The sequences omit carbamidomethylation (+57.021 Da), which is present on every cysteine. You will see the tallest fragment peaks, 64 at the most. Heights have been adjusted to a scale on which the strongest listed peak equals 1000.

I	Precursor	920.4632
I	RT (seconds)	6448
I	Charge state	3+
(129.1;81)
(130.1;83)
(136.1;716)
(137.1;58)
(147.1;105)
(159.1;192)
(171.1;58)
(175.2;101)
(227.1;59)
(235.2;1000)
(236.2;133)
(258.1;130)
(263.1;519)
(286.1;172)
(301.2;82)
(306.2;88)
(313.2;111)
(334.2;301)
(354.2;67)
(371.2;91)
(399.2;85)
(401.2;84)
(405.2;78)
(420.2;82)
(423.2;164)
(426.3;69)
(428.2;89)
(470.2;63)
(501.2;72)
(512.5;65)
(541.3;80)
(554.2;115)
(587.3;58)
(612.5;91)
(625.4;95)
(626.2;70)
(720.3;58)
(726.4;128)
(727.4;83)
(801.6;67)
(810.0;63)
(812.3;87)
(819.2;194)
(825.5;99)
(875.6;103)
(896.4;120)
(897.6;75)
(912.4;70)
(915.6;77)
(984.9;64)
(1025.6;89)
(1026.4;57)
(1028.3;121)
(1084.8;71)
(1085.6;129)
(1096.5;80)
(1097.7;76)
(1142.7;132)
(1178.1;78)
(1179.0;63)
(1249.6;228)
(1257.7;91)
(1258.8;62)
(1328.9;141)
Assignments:
y1 147.1
y3 423.2
y4 554.2
y5 625.4
y5²⁺ 313.2
y6 726.4
y7 825.5
y8 896.4
y9 1025.6
y10 1096.5
y15²⁺ 819.2
y16²⁺ 875.6
y19²⁺ 1028.3
y21²⁺ 1178.1
b2 263.1
b3 334.2
y1-H2O 129.1
y1-NH3 130.1
y2-H2O 258.1
a2 235.2
a3 306.2
Y immonium 136.1
W immonium 159.1
y8 iso1 897.6
Peptide call: YVAAWNSAFLPSKDLAEAVTAMFEK (near certain)
Molecular formula: C128H191N29O37S
Error: +0.0 ppm
Matched intensity: 58%
Cleavages seen: 15 of 24
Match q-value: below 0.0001
Order not shown by the fragments: Y1-V2, W5-N6, S7-F9, P11-L15, F23-E24

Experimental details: The biological material was derived from Mycolicibacterium smegmatis. Proteolytic enzyme: trypsin. The mass spectrometer used for acquisition was Orbitrap Fusion. Low-resolution MS/MS; allow 0.5 m/z on fragment masses.